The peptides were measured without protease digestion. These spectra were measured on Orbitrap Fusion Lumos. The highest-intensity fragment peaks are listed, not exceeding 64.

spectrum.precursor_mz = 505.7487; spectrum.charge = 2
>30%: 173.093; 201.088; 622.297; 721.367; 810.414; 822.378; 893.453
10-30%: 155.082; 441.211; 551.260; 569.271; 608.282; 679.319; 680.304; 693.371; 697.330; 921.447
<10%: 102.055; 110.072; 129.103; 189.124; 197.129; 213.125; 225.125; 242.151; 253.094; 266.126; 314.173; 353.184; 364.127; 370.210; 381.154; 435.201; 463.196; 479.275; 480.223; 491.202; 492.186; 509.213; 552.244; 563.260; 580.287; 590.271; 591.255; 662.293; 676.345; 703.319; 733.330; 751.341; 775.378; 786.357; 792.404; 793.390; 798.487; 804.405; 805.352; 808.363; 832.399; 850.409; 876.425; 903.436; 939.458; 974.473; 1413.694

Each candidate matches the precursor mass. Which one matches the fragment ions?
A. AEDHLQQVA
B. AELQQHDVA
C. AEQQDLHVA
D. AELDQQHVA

B fits best. Ion types: b and y; matched: 6 for A, 10 for B, 6 for C and 8 for D.

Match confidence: 99%
Annotation:
189.124  y2
441.211  y4
569.271  y5
697.330  y6
810.414  y7
939.458  y8
201.088  b2
314.173  b3
822.378  b7
921.447  b8
551.260  y5-H2O
552.244  y5-NH3
679.319  y6-H2O
680.304  y6-NH3
792.404  y7-H2O
793.390  y7-NH3
805.352  b7-NH3
903.436  b8-H2O
173.093  a2
893.453  a8
242.151  internal LQ
253.094  internal HD
266.126  internal QH
370.210  internal LQQ
381.154  internal QHD
480.223  internal QHDV
509.213  internal QQHD
102.055  E immonium
110.072  H immonium